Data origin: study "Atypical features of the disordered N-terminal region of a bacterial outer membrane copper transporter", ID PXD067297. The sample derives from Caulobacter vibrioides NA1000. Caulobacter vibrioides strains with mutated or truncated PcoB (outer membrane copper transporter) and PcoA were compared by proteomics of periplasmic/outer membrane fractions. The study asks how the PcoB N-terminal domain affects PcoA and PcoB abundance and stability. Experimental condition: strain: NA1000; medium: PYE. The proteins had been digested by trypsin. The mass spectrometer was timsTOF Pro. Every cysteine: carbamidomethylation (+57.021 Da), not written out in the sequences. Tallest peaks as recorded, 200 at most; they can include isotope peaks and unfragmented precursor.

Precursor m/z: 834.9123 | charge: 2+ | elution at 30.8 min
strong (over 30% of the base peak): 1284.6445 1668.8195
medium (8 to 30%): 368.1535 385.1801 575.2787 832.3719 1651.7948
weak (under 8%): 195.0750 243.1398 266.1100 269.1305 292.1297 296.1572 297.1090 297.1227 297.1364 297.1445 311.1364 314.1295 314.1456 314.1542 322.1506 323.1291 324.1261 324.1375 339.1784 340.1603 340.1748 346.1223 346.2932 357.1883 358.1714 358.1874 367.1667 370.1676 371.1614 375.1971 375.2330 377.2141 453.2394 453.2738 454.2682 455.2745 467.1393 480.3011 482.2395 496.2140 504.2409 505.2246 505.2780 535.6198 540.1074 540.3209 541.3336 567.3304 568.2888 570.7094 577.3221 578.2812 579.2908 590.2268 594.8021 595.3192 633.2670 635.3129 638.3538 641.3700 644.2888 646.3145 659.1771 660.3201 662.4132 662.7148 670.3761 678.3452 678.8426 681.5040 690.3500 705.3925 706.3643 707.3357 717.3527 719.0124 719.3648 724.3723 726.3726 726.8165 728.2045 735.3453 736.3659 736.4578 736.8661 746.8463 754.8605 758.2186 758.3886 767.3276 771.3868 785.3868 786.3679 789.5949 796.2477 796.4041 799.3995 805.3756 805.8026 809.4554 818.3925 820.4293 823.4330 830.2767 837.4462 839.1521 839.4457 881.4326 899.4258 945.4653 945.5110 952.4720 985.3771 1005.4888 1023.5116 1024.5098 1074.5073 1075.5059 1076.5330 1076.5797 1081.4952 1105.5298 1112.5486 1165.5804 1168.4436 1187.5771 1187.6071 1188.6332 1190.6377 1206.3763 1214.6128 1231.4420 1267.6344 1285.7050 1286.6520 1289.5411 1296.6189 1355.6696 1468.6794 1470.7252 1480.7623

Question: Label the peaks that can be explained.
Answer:
b4-NH3 297.1227
b4 314.1456
y3-H2O 357.1883
y3-NH3 358.1714
b5-H2O 367.1667
b5-NH3 368.1535
y3 375.1971
b5 385.1801
internal PLEI 453.2738
b6 482.2395
y4 504.2409
y5 575.2787
b7 595.3192
y6 646.3145
y13++ 678.3452
y13++ 13C 678.8426
b8-NH3 707.3357
y7 717.3527
b8 724.3723
y16++ 799.3995
a9 809.4554
b9-NH3 820.4293
y8 832.3719
b9 837.4462
y9 945.4653
b10 952.4720
b11-H2O 1005.4888
b11 1023.5116
b11 13C 1024.5098
y10 1074.5073
y10 13C 1075.5059
b12-H2O 1076.5330
b13 1165.5804
y11 1187.5771
y12 1284.6445
y13 1355.6696
parent 1668.8195

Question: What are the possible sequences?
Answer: AGANAPLEIDAAAEEAR
Match probability: 99%